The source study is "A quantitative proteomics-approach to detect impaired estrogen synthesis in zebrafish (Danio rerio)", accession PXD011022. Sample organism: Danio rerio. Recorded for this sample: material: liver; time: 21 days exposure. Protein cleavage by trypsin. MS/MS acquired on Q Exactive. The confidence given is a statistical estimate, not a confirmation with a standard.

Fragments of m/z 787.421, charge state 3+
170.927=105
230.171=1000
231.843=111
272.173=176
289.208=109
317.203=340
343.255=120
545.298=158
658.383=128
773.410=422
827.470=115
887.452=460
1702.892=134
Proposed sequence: (tmt)-SPMIDNPNYQGVWK(tmt)PR
Estimated confidence: 90%
Could also be: none found
PTMs: a TMT 6/10/11-plex tag on the N-terminus and a TMT 6/10/11-plex tag on K14; Bond coverage: 6 of 15; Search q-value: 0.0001; Protein match: Calnexin (canx, F1QKS4); Location: 393-408; Organism: Danio rerio; Precursor neutral mass: 2359.241 Da
Fragment annotation: {"272.17": "y2 +PR", "1702.89": "y12", "317.20": "b1 +(tmt)-S", "545.30": "b3 +PM", "658.38": "b4 +I", "773.41": "b5 +D", "887.45": "b6 +N", "289.21": "a1", "230.17": "intact tag"}